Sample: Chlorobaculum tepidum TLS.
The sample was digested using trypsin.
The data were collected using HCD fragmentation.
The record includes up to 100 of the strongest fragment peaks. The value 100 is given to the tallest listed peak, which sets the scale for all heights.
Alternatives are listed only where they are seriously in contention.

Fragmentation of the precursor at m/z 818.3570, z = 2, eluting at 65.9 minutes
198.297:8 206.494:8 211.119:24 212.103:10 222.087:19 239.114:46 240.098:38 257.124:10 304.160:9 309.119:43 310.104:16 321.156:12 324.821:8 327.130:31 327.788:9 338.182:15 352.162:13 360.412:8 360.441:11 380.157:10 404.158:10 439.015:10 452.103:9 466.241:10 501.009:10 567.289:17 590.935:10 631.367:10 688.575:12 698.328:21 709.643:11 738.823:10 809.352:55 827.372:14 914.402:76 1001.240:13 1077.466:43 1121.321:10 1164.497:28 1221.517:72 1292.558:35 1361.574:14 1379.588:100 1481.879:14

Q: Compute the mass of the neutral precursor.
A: With 1.00728 as the proton mass, (m/z − 1.00728) × 2 = 1634.699 Da.

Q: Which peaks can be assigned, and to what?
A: 338.18 = y2 +YR; 466.24 = y3 +Q; 567.29 = y4 +T; 698.33 = y5 +M; 827.37 = y6 +E; 914.40 = y7 +S; 1077.47 = y8 +Y; 1164.50 = y9 +S; 1221.52 = y10 +G; 1292.56 = y11 +A; 1379.59 = y12 +S; 257.12 = b2 +QQ; 321.16 = y2-NH3; 1361.57 = y12-H2O; 239.11 = b2-H2O; 240.10 = b2-NH3; 327.13 = b3-NH3

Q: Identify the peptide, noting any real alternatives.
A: QQSAGSYSEMTQYR
Match probability: 99%

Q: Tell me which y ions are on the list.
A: y2, y3, y4, y5, y6, y7, y8, y9, y10, y11 and y12.

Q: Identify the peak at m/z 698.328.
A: Identity of m/z 698.328: y5 - the last 5 residues (MTQYR), charge 1+.

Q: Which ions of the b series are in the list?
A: b2.

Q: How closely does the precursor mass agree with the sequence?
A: Against the calculated m/z of 818.3570, the error is 0.0 ppm.